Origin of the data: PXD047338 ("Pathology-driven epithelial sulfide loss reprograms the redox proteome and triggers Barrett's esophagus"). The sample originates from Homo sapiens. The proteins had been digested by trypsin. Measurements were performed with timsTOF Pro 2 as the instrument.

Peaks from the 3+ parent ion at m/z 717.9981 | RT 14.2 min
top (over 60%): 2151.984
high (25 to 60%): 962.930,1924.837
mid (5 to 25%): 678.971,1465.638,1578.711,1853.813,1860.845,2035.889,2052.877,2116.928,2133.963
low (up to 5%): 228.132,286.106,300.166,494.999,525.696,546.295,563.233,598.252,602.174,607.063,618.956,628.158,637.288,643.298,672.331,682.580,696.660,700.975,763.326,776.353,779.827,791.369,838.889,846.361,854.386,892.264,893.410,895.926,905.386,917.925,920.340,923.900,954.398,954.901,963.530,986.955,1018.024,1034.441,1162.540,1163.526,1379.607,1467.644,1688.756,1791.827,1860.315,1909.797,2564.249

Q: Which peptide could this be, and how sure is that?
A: VQAM(ox)QISSEKEEDDNEKR (prob. 99%)

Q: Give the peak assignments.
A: {"228.132": "b2", "546.295": "y4", "637.288": "y10-H2O++", "696.660": "precursor-CH4SO+++", "776.353": "y6", "905.386": "y7", "954.398": "y16-NH3++", "962.930": "y16++", "1034.441": "y8", "1162.540": "y9", "1465.638": "y12", "1578.711": "y13", "1688.756": "y14-H2O", "1853.813": "y15", "1860.845": "y16-CH4SO", "1924.837": "y16", "2035.889": "y17-NH3", "2052.877": "y17", "2151.984": "precursor"}

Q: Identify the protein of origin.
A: Protein CDV3 homolog (CDV3, Q9UKY7), residues 100 to 117.

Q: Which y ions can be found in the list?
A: y4, y6, y7, y8, y9, y12, y13, y15, y16 and y17.

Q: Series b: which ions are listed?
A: b2.

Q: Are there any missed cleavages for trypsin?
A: Missed sites: 2, after K10 and K17.